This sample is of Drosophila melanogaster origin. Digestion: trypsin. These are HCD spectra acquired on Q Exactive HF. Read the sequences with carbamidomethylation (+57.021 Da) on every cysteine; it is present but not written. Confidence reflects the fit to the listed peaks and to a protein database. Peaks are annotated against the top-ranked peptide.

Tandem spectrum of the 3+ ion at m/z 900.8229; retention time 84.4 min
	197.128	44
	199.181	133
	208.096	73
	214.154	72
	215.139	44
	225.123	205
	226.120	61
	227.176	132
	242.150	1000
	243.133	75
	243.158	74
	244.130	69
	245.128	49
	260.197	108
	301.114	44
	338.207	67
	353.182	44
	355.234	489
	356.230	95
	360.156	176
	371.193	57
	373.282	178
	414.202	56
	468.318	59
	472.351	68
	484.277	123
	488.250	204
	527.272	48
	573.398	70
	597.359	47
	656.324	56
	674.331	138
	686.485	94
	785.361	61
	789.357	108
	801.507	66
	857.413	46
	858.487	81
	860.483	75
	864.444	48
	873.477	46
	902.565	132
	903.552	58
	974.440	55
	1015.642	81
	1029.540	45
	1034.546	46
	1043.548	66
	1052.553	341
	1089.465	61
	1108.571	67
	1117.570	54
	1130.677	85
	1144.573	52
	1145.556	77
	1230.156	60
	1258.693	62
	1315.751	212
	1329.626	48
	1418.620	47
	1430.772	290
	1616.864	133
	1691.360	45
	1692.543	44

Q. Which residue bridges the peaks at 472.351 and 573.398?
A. Taking the difference yields 101.047, in agreement with threonine (T), residue mass 101.048.

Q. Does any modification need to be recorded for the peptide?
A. Yes. On the peptide: deamidation on N11.

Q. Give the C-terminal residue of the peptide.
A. Lysine, symbol K.

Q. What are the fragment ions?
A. y2 +IK 260.197, y3 +L 373.282, y4 +V 472.351, y5 +T 573.398, y6 +L 686.485, y7 +D 801.507, y8 +T 902.565, y9 +L 1015.642, y10 +D 1130.677, y12 +GQ 1315.751, y13 +N(deam) 1430.772, y14 +W 1616.864, y18++ 1052.553, y21++ +LLE 1230.156, b2 +LQ 242.150, b3 +L 355.234, b4 +L 468.318, b5 +E 597.359, y18-H2O++ 1043.548, y19-NH3++ 1108.571, b2-NH3 225.123, b3-NH3 338.207, a2 214.154, int. LT-H2O 197.128, int. LL-CO 199.181, int. LT 215.139, int. LL 227.176, int. LE 243.133, int. DK 244.130, int. PF 245.128, int. N(deam)GQ 301.114, int. PFD 360.156, int. GQDL 414.202, int. QLLE 484.277, int. PFDK 488.250, int. PFDKW 674.331, int. PFDKWN(deam) 789.357

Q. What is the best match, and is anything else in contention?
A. LQLLEPFDKWN(deam)GQDLTDLTVLIK
Assignment confidence: 99%